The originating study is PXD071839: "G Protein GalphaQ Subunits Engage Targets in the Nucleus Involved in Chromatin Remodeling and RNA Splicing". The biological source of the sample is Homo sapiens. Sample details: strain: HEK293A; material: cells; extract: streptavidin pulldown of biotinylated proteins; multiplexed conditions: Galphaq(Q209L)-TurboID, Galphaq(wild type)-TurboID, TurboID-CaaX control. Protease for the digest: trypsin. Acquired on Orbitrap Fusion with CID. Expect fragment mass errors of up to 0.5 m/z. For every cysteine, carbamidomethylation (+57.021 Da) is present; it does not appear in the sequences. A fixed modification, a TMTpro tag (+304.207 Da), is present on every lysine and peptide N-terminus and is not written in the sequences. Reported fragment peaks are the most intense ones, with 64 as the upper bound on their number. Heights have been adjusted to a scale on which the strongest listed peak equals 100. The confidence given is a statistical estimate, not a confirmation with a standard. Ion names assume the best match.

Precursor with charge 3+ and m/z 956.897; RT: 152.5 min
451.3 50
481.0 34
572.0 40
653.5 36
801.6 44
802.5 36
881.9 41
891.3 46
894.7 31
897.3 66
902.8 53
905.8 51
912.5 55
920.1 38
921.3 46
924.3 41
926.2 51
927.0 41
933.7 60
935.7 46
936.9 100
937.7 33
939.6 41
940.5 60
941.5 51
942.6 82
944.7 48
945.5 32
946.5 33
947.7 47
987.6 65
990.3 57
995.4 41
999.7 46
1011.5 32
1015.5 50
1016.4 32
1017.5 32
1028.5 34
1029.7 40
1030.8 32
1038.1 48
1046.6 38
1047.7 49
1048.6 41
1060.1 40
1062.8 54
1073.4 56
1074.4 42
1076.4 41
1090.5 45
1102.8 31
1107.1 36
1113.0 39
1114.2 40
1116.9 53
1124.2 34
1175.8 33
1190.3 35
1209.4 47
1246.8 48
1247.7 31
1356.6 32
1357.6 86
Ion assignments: y1 +K = 451.3, y4 +PRP = 801.6, y6 +QV = 1028.5, y7 +F = 1175.8, y8 +A = 1246.8, b14 2+ = 921.3, y8 isotope = 1247.7
Interpretation: ALSELAALCYLIAFQVPRPK, 90%
Formula: C121[13C]14H220N28[15N]4O33S; Calculated mass: 2867.6592 Da; Share of listed intensity explained: 10%; Cleavages seen: 5 of 19